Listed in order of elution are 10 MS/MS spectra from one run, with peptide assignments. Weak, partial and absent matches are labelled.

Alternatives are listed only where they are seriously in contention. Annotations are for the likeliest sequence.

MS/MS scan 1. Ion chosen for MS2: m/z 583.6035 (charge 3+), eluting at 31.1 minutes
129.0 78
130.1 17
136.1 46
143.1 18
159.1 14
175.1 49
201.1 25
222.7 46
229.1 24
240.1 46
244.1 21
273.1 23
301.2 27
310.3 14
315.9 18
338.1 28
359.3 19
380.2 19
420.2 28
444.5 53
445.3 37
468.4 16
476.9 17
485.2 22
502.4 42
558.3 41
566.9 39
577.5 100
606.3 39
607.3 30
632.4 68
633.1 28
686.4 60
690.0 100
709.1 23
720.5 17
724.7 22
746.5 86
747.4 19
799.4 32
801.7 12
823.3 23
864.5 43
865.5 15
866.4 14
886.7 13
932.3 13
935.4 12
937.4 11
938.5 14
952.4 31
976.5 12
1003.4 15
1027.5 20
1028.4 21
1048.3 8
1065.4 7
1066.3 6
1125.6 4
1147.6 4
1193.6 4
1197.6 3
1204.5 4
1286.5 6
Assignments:
- 175.1: y1
- 222.7: y3++
- 315.9: y5++
- 380.2: y6++
- 1003.4: y8
- 502.4: y8++
- 566.9: y9++
- 632.4: y10++
- 690.0: y11++
- 746.5: y12++
- 485.2: b4
- 709.1: b12++
- 240.1: b2-NH3
- 1286.5: b11-H2O
- 229.1: a2
- 444.5: y3 or y7++
- 577.5: precursor-H2O+++
Best candidate: QQIDMEDEEADLRR at M+1
How sure: high, 99%
Mods: none

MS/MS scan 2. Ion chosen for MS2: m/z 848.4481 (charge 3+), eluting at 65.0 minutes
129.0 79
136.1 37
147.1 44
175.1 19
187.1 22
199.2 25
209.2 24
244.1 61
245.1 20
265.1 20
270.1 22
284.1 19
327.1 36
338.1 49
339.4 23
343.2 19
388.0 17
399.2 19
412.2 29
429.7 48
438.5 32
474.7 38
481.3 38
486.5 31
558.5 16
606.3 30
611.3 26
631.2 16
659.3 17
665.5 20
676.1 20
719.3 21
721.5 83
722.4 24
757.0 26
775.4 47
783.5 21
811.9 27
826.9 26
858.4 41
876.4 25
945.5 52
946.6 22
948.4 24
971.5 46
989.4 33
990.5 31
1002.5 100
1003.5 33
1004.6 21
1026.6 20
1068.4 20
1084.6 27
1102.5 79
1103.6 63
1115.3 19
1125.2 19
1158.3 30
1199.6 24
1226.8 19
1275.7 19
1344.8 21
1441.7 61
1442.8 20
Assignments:
- 147.1: y1
- 606.3: y6
- 719.3: y7
- 945.5: y9
- 1002.5: y10
- 558.5: y11++
- 1344.8: y14
- 1441.7: y15
- 721.5: y15++
- 775.4: b7
- 876.4: b8
- 989.4: b9
- 1102.5: b10
- 129.0: y1-H2O
- 659.3: b6-NH3
- 858.4: b8-H2O
- 971.5: b9-H2O
- 1199.6: b11 or b24++
- 946.6: y9 isotope
- 1003.5: y10 isotope
- 1103.6: b10 isotope
- 1442.8: y15 isotope
Best candidate: SNHVHTVTLIPGDGIGPEISAAVMK
How sure: high, 99%
Mods: none
Protein match: Isocitrate dehydrogenase [NAD] subunit, mitochondrial (idh3a.L, A0A8J0URS2)
Position in protein: 44-68
Peptide ends: one end was not made by the enzyme

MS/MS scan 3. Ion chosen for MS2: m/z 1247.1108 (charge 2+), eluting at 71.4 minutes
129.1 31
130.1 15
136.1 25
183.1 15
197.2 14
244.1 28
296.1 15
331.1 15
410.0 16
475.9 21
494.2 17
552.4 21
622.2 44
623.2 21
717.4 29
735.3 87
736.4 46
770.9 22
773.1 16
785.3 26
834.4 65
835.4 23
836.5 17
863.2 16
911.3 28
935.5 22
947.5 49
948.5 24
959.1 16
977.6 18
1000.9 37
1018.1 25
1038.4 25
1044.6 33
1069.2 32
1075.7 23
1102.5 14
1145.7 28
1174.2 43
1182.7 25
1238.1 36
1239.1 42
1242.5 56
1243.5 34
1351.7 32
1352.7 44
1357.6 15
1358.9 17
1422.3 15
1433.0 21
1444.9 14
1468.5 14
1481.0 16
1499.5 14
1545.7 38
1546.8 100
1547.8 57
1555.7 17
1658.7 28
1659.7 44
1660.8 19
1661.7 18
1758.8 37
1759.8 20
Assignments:
- 785.3: y6
- 1242.5: y11
- 1357.6: y12
- 1545.7: y14
- 1658.7: y15
- 1182.7: y21++
- 494.2: b5
- 622.2: b6
- 735.3: b7
- 834.4: b8
- 947.5: b9
- 717.4: b7-H2O
- 129.1: b2 or y1-H2O
- 136.1: imm(Y)
- 623.2: b6 isotope
- 736.4: b7 isotope
- 835.4: b8 isotope
- 948.5: b9 isotope
- 1243.5: y11 isotope
Best candidate: AGYSDKIVIGMDVAASEFYRDGK at M+1
How sure: fairly high, 90%
Mods: none
Protein match: phosphopyruvate hydratase (eno1.L, Q8AVT0)
Position in protein: 234-256

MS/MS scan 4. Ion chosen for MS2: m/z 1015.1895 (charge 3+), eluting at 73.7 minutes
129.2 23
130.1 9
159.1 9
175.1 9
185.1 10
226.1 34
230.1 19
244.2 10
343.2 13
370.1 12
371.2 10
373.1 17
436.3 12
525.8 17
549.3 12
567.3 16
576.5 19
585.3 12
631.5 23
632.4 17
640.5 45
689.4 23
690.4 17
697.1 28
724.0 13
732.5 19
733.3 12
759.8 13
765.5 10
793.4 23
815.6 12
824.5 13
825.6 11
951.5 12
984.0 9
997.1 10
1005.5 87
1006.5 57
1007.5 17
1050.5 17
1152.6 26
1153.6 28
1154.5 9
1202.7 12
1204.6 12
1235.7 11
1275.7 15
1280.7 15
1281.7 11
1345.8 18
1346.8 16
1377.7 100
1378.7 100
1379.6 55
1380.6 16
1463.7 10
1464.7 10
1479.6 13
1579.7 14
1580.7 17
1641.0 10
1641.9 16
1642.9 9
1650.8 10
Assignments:
- 175.1: y1
- 436.3: y4
- 549.3: y5
- 793.4: y7
- 1005.5: y9
- 1152.6: y10
- 1280.7: y11
- 1377.7: y12
- 689.4: y12++
- 1579.7: y14
- 1650.8: y15
- 997.1: y18++
- 765.5: b8
- 951.5: b9
- 1050.5: b10
- 525.8: b10++
- 576.5: b11++
- 640.5: b12++
- 697.1: b13++
- 1463.7: b14
- 732.5: b14++
- 824.5: b16-H2O++
- 244.2: a3 or y2-H2O
- 1006.5: y9 isotope
- 1281.7: y11 isotope
- 1378.7: y12 isotope
- 1464.7: b14 isotope
- 1580.7: y14 isotope
Best candidate: GTLKGHNGWVTQIATTPQFPDMILSSSR at M+1
How sure: high, 99%
Mods: none

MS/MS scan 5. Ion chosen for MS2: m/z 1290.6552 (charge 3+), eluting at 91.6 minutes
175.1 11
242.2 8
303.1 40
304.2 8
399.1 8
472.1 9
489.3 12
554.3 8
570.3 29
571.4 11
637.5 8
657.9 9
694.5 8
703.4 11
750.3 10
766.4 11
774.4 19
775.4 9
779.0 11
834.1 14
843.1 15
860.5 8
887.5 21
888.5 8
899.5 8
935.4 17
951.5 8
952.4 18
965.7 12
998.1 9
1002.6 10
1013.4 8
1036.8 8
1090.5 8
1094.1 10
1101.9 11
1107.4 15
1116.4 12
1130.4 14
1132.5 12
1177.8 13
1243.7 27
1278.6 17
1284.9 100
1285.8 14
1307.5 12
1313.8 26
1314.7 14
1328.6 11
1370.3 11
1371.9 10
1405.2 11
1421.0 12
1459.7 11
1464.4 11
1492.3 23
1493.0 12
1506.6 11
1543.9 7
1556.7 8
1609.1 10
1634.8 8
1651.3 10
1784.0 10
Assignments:
- 175.1: y1
- 303.1: y2
- 489.3: y4
- 703.4: y6
- 774.4: y7
- 887.5: y8
- 1002.6: y9
- 1130.4: y10
- 1243.7: y11
- 750.3: y13++
- 1556.7: y14
- 779.0: y14++
- 843.1: y15++
- 1107.4: y20++
- 1278.6: y23++
- 1459.7: y26++
- 242.2: b2
- 570.3: b5
- 766.4: b7
- 952.4: b8
- 657.9: b11++
- 1492.3: b26++
- 1634.8: b29++
- 1090.5: b29+++
- 472.1: y4-NH3
- 1013.4: y18-H2O++
- 1543.9: y27-H2O++
- 935.4: b8-NH3
- 1284.9: precursor-H2O+++
- 571.4: b5 isotope
- 775.4: y7 isotope
- 888.5: y8 isotope
Best candidate: LQGRDPVWYQALTQGLN(deam)EDQGKQLQDIATLADQR
How sure: very low, 30%
Other possibilities: LQGRDPVWYQALTQGLNEDQ(deam)GKQLQDIATLADQR, very low, 25%; LQGRDPVWYQALTQ(deam)GLNEDQGKQLQDIATLADQR, very low, 25%; LQGRDPVWYQALTQGLNEDQGKQLQDIATLADQR at M+1, very low, 10%

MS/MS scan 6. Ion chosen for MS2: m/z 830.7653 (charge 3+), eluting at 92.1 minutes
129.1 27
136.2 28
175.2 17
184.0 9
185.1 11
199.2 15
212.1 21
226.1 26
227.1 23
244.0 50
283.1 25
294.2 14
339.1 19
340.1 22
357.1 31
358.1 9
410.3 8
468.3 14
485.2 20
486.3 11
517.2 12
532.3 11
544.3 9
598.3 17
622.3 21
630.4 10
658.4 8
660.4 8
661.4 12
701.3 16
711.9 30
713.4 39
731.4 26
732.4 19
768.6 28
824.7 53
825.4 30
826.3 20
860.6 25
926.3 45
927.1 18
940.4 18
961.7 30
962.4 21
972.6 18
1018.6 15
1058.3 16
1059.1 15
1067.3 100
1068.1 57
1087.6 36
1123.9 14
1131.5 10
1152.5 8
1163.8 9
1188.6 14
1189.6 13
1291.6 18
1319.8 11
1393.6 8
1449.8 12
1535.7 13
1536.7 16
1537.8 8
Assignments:
- 175.2: y1
- 517.2: y4
- 630.4: y5
- 731.4: y6
- 972.6: y8
- 1087.6: y9
- 1188.6: y10
- 1319.8: y11
- 660.4: y11++
- 1535.7: y13
- 768.6: y13++
- 825.4: y14++
- 860.6: y15++
- 926.3: y16++
- 961.7: y17++
- 1018.6: y18++
- 1067.3: y19++
- 711.9: y19+++
- 1123.9: y20++
- 244.0: b2
- 357.1: b3
- 713.4: y6-H2O
- 226.1: b2-H2O
- 339.1: b3-H2O
- 340.1: b3-NH3
- 622.3: b6-NH3
- 1152.5: b11-H2O
- 544.3: y9++ or y14-H2O+++
- 358.1: b3 isotope
- 1189.6: y10 isotope
Best candidate: QDLPNAMAISEMTDKLTLQTLR at M+1
How sure: high, 99%
Mods: none

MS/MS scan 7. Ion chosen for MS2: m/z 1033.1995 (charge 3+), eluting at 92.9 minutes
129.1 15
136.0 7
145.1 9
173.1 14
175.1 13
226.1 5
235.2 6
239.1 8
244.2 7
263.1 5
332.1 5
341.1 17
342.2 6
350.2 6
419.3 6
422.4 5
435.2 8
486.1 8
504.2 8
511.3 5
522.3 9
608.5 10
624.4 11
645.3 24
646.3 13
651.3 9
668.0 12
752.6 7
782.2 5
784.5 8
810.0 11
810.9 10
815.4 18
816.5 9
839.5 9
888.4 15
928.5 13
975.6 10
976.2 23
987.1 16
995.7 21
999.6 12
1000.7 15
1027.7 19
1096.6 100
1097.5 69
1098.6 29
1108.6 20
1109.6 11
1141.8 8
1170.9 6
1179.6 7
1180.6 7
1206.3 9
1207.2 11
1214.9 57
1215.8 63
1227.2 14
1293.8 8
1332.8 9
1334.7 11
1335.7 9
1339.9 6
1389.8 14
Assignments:
- 175.1: y1
- 419.3: y3
- 645.3: y5
- 815.4: y7
- 928.5: y8
- 999.6: y9
- 1096.6: y10
- 1334.7: y12
- 1214.9: y22++
- 888.4: y24+++
- 975.6: y26+++
- 173.1: b2
- 435.2: b4
- 1179.6: b11
- 1141.8: b21++
- 1339.9: b25++
- 1215.8: y11-H2O
- 504.2: b5-H2O
- 651.3: b6-H2O
- 145.1: a2
- 522.3: b5 or y14+++
- 668.0: y12++ or b18+++
- 1108.6: b10 or y20++
- 646.3: y5 isotope
- 816.5: y7 isotope
- 1097.5: y10 isotope
- 1180.6: b11 isotope
- 1335.7: y12 isotope
Best candidate: TAFDSFPDKVAIQLNDTHPALGIPELMR at M+1
How sure: fairly high, 85%
Other possibilities: TAFDSFPDKVAIQLN(deam)DTHPALGIPELMR, very low, 10%
Mods: none
Protein match: Alpha-1,4 glucan phosphorylase (pygl.L, A0A974C865)
Position in protein: 325-352

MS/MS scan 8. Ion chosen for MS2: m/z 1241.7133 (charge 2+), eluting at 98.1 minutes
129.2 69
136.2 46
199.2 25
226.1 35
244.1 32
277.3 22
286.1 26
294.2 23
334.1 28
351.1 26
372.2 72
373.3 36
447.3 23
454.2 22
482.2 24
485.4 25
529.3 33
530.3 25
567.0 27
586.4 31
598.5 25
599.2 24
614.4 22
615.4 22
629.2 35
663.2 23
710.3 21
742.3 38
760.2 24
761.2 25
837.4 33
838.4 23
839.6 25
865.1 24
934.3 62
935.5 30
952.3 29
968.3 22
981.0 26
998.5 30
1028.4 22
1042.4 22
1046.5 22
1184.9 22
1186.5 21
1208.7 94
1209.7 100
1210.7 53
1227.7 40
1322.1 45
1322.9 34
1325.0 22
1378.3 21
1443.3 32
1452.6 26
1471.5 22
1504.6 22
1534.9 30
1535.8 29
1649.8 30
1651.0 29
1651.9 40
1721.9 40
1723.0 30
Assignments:
- 372.2: y3
- 485.4: y4
- 598.5: y5
- 1208.7: y11
- 1534.9: y15
- 1649.8: y16
- 968.3: y19++
- 447.3: b4
- 129.2: y1-H2O
- 1042.4: b11-H2O
- 1535.8: y15 isotope
- 1651.0: y16 isotope
Best candidate: LFEGVTIADGGVLPNIQSALLPKK at M+2
How sure: medium, 70%
Other possibilities: LFEGVTIADGGVLPN(deam)IQSALLPKK at M+1, very low, 15%; another sequence or form, very low, 15%

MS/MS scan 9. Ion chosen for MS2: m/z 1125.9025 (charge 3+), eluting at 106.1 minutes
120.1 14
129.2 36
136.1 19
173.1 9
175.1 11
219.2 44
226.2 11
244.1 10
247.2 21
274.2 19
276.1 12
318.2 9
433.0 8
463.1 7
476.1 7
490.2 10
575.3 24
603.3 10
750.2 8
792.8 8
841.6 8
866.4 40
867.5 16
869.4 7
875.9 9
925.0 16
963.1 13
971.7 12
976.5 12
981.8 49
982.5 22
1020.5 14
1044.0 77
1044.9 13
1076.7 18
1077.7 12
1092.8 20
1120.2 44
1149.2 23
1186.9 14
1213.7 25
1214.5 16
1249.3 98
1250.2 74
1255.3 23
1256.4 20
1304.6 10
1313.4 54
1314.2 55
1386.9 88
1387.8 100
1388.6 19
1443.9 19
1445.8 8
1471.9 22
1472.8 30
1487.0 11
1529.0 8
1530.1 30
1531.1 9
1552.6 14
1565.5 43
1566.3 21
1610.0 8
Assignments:
- 175.1: y1
- 274.2: y2
- 866.4: y8
- 1092.8: y19++
- 1149.2: y20++
- 1213.7: y21++
- 1249.3: y22++
- 1313.4: y23++
- 875.9: y23+++
- 1386.9: y24++
- 925.0: y24+++
- 1471.9: y26++
- 981.8: y26+++
- 1044.0: y28+++
- 1076.7: y29+++
- 247.2: b2
- 318.2: b3
- 490.2: b5
- 603.3: b6
- 750.2: b7
- 976.5: b17++
- 1255.3: b22++
- 1487.0: b27++
- 219.2: a2
- 575.3: a6
- 120.1: imm(F)
- 136.1: imm(Y)
- 867.5: y8 isotope
Best candidate: FVADGIFKAELNEFLTRELAEDGYSGVEVR at M+1
How sure: fairly high, 90%
Mods: none

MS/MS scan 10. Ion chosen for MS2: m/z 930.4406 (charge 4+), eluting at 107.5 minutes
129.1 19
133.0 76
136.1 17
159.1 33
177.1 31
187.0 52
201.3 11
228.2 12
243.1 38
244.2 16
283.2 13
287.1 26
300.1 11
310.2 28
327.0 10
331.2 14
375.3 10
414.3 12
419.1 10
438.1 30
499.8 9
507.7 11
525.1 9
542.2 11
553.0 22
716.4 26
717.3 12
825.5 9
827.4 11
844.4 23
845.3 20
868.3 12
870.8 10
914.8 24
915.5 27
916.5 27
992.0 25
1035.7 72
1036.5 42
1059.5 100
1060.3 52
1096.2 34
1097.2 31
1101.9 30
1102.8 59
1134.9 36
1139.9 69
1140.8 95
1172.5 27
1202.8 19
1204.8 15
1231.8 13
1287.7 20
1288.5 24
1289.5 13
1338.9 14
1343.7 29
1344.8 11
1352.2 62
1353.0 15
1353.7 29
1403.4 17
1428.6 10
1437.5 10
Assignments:
- 310.2: y2
- 438.1: y4
- 553.0: y5
- 716.4: y6
- 844.4: y7
- 915.5: y8
- 507.7: y9++
- 992.0: y25+++
- 1035.7: y26+++
- 1059.5: y27+++
- 1139.9: y29+++
- 187.0: b2
- 300.1: b3
- 414.3: b4
- 542.2: b5
- 1287.7: b22++
- 1352.2: b23++
- 1437.5: b25++
- 129.1: y1-H2O
- 827.4: y7-NH3
- 159.1: a2
- 1101.9: y19++ or y28+++
- 136.1: imm(Y)
- 717.3: y6 isotope
Best candidate: DALNQAMDEEIERDERVFLLGEEVAQYDGAYK at M+2
How sure: fairly high, 90%
Mods: none

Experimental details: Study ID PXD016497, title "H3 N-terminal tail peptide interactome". The biological material was derived from Xenopus laevis. Recorded for this sample: material: egg extract; extract: biotinylated H3.3 N-terminal tail peptide pull-down, streptavidin beads. The peptides come from proteins digested with trypsin. Instrument used: Orbitrap Fusion. Fragmentation used: HCD. Fragments were measured at unit resolution, so match them within 0.5 m/z.